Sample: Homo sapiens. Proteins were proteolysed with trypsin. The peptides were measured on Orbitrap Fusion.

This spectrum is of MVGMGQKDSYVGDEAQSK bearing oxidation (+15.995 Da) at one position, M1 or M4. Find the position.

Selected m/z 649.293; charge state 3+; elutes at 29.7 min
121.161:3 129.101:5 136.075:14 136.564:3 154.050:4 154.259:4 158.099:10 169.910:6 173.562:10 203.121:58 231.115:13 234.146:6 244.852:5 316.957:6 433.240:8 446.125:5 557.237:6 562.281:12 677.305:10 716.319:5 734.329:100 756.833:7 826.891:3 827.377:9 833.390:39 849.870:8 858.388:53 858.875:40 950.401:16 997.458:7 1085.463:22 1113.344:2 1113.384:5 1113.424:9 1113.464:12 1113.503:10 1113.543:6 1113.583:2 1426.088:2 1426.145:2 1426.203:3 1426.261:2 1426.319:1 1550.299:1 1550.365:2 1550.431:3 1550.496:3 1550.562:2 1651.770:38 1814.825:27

The location is M4: MVGM[Oxidation]GQKDSYVGDEAQSK. For b2+ at 231.115, y16++ at 858.388 and y17+ at 1814.825, M4 gives a match and placement on M1 gives none.

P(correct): 0.99
Peak labels:
234.146 → y2+
433.240 → y4+
562.281 → y5+
677.305 → y6+
734.329 → y7+
833.390 → y8+
858.388 → y16++
1814.825 → y17+
231.115 → b2+
950.401 → b9+
1113.464 → b10+
557.237 → b10++
129.101 → y1-H2O+
716.319 → y7-H2O+
849.870 → y16-NH3++
203.121 → a2+
136.075 → immonium Y